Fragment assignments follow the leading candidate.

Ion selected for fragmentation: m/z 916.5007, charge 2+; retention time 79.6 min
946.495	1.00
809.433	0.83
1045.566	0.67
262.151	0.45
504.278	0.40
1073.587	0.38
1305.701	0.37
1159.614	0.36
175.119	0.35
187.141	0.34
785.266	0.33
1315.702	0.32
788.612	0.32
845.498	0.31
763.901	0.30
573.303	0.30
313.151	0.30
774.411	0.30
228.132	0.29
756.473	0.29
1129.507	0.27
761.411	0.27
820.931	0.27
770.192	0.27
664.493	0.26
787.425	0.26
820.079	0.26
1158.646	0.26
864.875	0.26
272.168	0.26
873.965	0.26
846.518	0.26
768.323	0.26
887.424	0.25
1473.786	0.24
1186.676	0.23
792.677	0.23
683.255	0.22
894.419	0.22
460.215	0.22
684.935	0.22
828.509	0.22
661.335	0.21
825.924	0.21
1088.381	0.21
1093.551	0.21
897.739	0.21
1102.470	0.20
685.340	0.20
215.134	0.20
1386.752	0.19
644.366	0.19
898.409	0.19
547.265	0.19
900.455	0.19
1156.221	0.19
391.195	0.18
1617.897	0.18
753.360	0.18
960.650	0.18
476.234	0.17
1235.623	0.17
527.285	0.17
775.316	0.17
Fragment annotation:
175.119  y1+
262.151  y2+
774.411  y7+
946.495  y9+
1045.566  y10+
1158.646  y11+
809.433  y16++
527.285  b6+
313.151  int PAGS
573.303  int PAGSFL
Best match: TIPAGSFLVTAINIGDSR [0.99]
Modifications: none
Monoisotopic mass: 1830.9840 Da
Precursor error: +1.6 ppm
Explained intensity: 26%
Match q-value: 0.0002
Species: Toxoplasma gondii
Measured neutral mass: 1830.987 Da
Residues the ladder does not order: T1-I2, P3-S6, T10-A11, I12-D16

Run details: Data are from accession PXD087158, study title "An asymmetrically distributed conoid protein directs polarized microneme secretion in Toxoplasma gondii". Organism(s): Toxoplasma gondii ME49. Experimental condition: extract: streptavidin enrichment of biotinylated proteins, in-gel tryptic digest. The peptides come from proteins digested with trypsin.